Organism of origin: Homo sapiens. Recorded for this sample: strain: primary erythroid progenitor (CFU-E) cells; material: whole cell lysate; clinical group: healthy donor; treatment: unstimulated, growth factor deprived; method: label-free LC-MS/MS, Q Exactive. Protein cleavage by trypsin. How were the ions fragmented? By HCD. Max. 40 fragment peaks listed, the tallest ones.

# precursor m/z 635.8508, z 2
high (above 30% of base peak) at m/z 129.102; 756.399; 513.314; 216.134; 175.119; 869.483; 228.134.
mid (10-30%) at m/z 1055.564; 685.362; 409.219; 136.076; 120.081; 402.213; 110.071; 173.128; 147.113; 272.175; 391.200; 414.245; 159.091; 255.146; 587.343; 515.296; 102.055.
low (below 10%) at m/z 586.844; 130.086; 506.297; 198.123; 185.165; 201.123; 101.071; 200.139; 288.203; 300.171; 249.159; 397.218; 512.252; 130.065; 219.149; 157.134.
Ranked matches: {"SKWLAGDVPAAR": "near certain"}
Mods: none | Calculated monoisotopic mass: 1269.6830 Da | Mass error: +3.2 ppm | Protein: Pre-mRNA-processing factor 6 (PRPF6, O94906)
Annotated peaks: Imm-W at 159.09; y1 at 175.12; b2-H2O at 198.12; b2 at 216.13; internal-WL-CO at 272.18; internal-WL at 300.17; y4-NH3 at 397.22; b3 at 402.21; y4 at 414.25; y5 at 513.31; b4 at 515.30; y7 at 685.36; y8 at 756.40; y9 at 869.48; y10 at 1055.56